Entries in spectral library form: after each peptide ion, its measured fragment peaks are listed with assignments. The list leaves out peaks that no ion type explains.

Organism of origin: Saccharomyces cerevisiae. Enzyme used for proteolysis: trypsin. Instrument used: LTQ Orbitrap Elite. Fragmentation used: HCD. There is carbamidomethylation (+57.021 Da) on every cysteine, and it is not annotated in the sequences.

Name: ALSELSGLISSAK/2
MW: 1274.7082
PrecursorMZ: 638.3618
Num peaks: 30
147.113 4 y(1)
157.134 38 a(2)
185.129 38 b(2)
189.087 5 SE-28 internal
217.082 23 SE internal
254.151 5 b(3)-18
272.161 12 b(3)
305.181 7 y(3)
312.155 4 LSE-18 internal
330.167 12 LSE internal
373.211 2 y(8)-17^2+
383.193 18 b(4)-18
392.213 14 y(4)
401.203 18 b(4)
438.259 3 y(9)^2+
486.294 6 a(5)
496.282 3 b(5)-18
505.300 10 y(5)
514.286 7 b(5)
537.297 5 y(11)-18^2+
546.297 5 y(11)^2+
602.846 3 y(12)^2+
618.384 4 y(6)
629.353 12 precursor-18^2+
675.403 35 y(7)
762.436 83 y(8)
875.521 57 y(9)
1004.560 23 y(10)
1073.587 5 y(11)-18
1091.594 100 y(11)
Conf.: 99%

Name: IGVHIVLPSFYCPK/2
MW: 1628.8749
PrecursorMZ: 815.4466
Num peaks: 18
136.076 10 Y immonium
171.114 10 b(2)
244.167 38 y(2)
251.151 19 HI internal
379.248 23 a(4)
407.242 43 b(4)
492.331 37 a(5)
520.325 76 b(5)
619.394 48 b(6)
680.866 39 y(11)^2+
681.361 44 y(11)^2+ M+1
732.481 54 b(7)
806.940 13 precursor-17^2+
898.414 98 y(7)
1011.497 56 y(8)
1110.564 100 y(9)
1223.651 59 y(10)
1386.742 19 b(12)
Conf.: 99%

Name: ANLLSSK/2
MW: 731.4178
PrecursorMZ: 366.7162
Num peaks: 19
129.104 10 y(1)-18
147.114 10 y(1)
158.094 6 a(2)
169.062 13 b(2)-17
173.130 10 LS-28 internal
186.088 58 b(2)
201.126 8 LS internal
227.177 6 LL internal
228.135 4 NL internal
234.146 23 y(2)
282.149 7 b(3)-17
299.172 17 b(3)
321.178 94 y(3)
331.202 8 y(6)^2+
434.264 67 y(4)
499.294 8 b(5)
547.348 100 y(5)
644.364 23 y(6)-17
661.391 41 y(6)
Conf.: 99%

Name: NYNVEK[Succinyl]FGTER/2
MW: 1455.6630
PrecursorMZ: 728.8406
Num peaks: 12
175.120 10 y(1)
250.118 98 a(2)
278.113 83 b(2)
392.159 33 b(3)
462.229 55 y(4)
609.303 55 y(5)
671.830 21 y(10)^2+
720.336 13 precursor-17^2+
837.425 45 y(6)
966.459 96 y(7)
1065.511 52 y(8)
1179.559 100 y(9)
Conf.: 90%